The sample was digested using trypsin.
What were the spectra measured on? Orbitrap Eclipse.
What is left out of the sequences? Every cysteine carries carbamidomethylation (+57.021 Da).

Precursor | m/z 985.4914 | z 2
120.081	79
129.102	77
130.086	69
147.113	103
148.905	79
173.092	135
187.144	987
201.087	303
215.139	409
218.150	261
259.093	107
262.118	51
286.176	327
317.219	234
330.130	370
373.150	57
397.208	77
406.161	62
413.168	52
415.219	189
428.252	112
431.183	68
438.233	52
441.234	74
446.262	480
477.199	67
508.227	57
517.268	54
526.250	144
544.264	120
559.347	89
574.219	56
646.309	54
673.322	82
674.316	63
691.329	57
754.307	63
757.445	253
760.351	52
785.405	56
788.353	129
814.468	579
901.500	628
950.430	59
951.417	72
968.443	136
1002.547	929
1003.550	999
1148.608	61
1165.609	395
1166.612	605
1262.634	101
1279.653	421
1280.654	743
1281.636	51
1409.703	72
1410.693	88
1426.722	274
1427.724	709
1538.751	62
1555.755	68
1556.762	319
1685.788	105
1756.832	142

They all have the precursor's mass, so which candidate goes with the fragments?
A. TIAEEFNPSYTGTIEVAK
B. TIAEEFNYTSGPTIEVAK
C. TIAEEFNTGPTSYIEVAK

It is B, TIAEEFNYTSGPTIEVAK. For the b and y ions, the match counts are 14 for A, 19 for B and 14 for C.

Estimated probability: 99%
Fragment ions: {"120.081": "immonium F", "129.102": "y1-H2O", "130.086": "y1-NH3", "147.113": "y1", "173.092": "int. AE-CO", "187.144": "a2", "201.087": "int. AE", "215.139": "b2", "218.150": "y2", "259.093": "int. EE", "262.118": "int. FN", "286.176": "b3", "317.219": "y3", "330.130": "int. AEE", "397.208": "b4-H2O", "406.161": "int. EEF", "415.219": "b4", "428.252": "y4-H2O", "441.234": "int. PTIE", "446.262": "y4", "477.199": "int. AEEF", "526.250": "b5-H2O", "544.264": "b5", "559.347": "y5", "673.322": "b6-H2O", "691.329": "b6", "757.445": "y7", "788.353": "b7-NH3", "814.468": "y8", "901.500": "y9", "950.430": "b8-H2O", "951.417": "b8-NH3", "968.443": "b8", "1002.547": "y10", "1003.550": "y10 M+1", "1165.609": "y11", "1262.634": "y12-NH3", "1279.653": "y12", "1409.703": "y13-NH3", "1426.722": "y13", "1538.751": "y14-NH3", "1555.755": "y14"}